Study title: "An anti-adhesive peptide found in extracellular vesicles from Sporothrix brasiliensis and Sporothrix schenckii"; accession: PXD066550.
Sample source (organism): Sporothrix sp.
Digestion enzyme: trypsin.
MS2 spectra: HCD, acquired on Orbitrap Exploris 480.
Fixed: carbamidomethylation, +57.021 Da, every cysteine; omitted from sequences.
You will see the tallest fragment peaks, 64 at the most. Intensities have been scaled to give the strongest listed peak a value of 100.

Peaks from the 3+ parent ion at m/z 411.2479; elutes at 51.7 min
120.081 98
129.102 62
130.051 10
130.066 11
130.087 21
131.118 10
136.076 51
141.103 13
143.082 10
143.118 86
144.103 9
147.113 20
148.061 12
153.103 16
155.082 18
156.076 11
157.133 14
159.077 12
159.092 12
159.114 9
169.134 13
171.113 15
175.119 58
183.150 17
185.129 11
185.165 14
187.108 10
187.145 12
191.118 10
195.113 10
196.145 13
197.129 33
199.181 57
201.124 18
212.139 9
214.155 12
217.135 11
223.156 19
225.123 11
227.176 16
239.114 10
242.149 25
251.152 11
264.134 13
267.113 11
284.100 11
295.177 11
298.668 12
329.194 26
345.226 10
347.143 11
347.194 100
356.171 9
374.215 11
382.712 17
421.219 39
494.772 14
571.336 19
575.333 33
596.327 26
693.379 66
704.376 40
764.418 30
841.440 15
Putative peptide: LLQLAPGGHLGR, high
Mods: none
Monoisotopic mass: 1230.7197 Da
Bond coverage: 6 of 11
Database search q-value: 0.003
Measured neutral mass: 1230.722 Da
Residues whose order the peaks leave open: Q3-L4, G7-H9, L10-G11
Peak labels:
* 175.12 = y1+
* 199.18 = a2+
* 227.18 = b2+
* 298.67 = y6++
* 345.23 = y3+
* 347.19 = y7++
* 382.71 = y8++
* 494.77 = y10-NH3++
* 596.33 = y6+
* 693.38 = y7+
* 764.42 = y8+